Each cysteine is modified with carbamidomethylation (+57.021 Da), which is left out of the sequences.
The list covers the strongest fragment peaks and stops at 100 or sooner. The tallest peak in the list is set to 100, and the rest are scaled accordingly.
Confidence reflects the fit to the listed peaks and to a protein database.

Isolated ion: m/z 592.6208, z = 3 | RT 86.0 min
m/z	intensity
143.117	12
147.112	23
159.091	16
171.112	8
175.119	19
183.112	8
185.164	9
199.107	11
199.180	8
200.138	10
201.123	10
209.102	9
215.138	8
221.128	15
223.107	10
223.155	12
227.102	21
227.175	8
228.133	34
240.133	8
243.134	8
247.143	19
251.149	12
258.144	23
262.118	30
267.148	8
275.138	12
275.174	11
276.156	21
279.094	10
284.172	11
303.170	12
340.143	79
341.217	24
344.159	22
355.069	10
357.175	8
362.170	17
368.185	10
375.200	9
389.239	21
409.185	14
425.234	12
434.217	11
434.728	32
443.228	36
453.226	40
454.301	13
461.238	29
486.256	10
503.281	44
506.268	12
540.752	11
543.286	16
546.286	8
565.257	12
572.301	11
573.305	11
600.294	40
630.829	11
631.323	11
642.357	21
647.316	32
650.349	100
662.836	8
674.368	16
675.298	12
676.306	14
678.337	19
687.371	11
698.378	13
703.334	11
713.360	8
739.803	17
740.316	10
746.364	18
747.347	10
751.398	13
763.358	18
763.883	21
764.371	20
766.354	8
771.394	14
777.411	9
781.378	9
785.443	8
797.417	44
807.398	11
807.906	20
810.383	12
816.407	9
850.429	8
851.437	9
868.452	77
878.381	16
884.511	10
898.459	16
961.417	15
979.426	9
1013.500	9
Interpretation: MAHIFYDTFFNLEK
Estimated confidence: confident
Theoretical neutral mass: 1774.8389 Da
Error: +1.0 ppm
Matched intensity: 33%
Protein match: Serine/threonine-protein phosphatase 2A regulatory subunit B'' subunit alpha (PPP2R3A, Q06190)
Residues: 1047-1060
Species: Homo sapiens
Neutral mass: 1774.841 Da
Residues whose order the peaks leave open: M1-H3
Peak labels:
m/z 147.112: y1+
m/z 276.156: y2+
m/z 389.239: y3+
m/z 503.281: y4+
m/z 650.349: y5+
m/z 797.417: y6+
m/z 898.459: y7+
m/z 340.143: b3+
m/z 453.226: b4+
m/z 600.294: b5+
m/z 763.358: b6+
m/z 878.381: b7+
m/z 979.426: b8+
m/z 258.144: y2-H2O+
m/z 486.256: y4-NH3+
m/z 961.417: b8-H2O+
m/z 425.234: a4+
m/z 572.301: a5+
m/z 357.175: internal-NLE
m/z 375.200: internal-FNL
m/z 409.185: internal-FFN

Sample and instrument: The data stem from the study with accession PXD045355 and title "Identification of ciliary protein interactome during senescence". Material from Homo sapiens was analysed. Proximity biotinylation (FBF1-BirA or CENEXIN1-APEX2), streptavidin pull-down; BirA samples by SDS-PAGE whole-lane in-gel trypsin digestion, APEX2 samples by on-bead digestion; label-free LC-MS/MS on Q Exactive. Conditions of this sample: strain: RPTEC/TERT1; material: renal proximal tubular epithelial cells; genotype: APEX2 only; extract: streptavidin enrichment of biotinylated proteins. Digest: trypsin. Acquired on Q Exactive.